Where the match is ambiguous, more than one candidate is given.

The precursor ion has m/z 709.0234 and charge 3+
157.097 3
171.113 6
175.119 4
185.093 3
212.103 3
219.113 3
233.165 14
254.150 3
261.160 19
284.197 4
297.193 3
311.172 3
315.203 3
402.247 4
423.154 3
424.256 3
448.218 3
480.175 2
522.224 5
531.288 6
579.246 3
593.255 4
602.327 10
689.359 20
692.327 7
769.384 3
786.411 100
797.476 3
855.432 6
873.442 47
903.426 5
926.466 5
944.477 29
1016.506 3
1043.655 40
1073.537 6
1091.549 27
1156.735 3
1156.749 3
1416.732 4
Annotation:
- 175.119: y(1)
- 402.247: y(3)
- 531.288: y(4)
- 602.327: y(5)
- 689.359: y(6)
- 786.411: y(7)
- 873.442: y(8)
- 944.477: y(9)
- 1091.549: y(10)
- 171.113: b(2)
- 284.197: b(3)
- 593.255: b(6)
- 692.327: b(7)
- 769.384: y(7)-NH3
- 855.432: y(8)-H2O
- 926.466: y(9)-H2O
- 1073.537: y(10)-H2O
- 424.256: b(5)-H2O
- 903.426: b(10)-H2O
- 1016.506: b(11)-H2O
- 157.097: SP-CO internal
- 185.093: SP internal
- 219.113: FA internal
- 233.165: IF-CO internal
- 261.160: IF internal
- 423.154: LSAC[Trioxidation] internal
Proposed peptide: GLLSAC[Trioxidation]VAGTIFASPSAEQVR
ID confidence: good
Alternative assignments: nothing close
Modified residues: trioxidation on C6 | Chemical formula: C90H149N25O32S | Error: -1.8 ppm | Explained intensity: 81% | Cleavages seen: 13 of 20 | Protein's organism: Sordaria macrospora

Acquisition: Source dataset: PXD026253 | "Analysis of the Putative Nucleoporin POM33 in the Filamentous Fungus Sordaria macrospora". Species of origin: Sordaria macrospora. The sample: material: mycelium; medium: biomalt maize medium (BMM), liquid; time: 3 days growth; extract: anti-TagRFP-T pulldown, in-gel tryptic digest. Enzyme used for proteolysis: trypsin. Instrument of acquisition: Q Exactive HF. Fragment peaks have been charge-reduced to 1+ wherever their charge could be determined.